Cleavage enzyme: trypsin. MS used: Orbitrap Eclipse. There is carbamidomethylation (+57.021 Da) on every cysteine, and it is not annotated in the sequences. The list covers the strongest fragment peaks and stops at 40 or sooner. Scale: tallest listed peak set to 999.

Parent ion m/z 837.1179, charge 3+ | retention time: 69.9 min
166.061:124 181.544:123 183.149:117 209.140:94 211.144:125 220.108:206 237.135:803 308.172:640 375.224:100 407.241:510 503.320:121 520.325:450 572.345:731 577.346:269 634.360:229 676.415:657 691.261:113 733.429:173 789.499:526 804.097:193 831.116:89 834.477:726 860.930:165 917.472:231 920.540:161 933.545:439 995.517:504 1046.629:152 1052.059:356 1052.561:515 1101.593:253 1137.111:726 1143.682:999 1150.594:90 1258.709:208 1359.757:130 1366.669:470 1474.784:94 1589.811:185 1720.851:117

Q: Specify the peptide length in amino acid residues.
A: 23 residues in total.

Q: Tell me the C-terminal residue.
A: Lysine [K].

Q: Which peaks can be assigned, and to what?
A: 375.224 -> y3, 503.320 -> y4, 634.360 -> y5, 733.429 -> y6, 834.477 -> y7, 933.545 -> y8, 1046.629 -> y9, 1143.682 -> y10, 572.345 -> y10²⁺, 1258.709 -> y11, 1359.757 -> y12, 1474.784 -> y13, 1589.811 -> y14, 1720.851 -> y15, 860.930 -> y15²⁺, 917.472 -> y16²⁺, 995.517 -> y18²⁺, 1052.059 -> y19²⁺, 1101.593 -> y20²⁺, 1137.111 -> y21²⁺, 804.097 -> y22³⁺, 237.135 -> b2, 308.172 -> b3, 407.241 -> b4, 520.325 -> b5, 577.346 -> b6, 676.415 -> b7, 789.499 -> b8, 920.540 -> b9, 1150.594 -> b11, 1366.669 -> b13, 209.140 -> a2, 831.116 -> parent-H2O³⁺, 183.149 -> int(PL-CO), 211.144 -> int(PL), 1052.561 -> y19²⁺ isotope

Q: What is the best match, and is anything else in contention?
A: VHAVIGVLMDDTDPLVTVMKVEK, near certain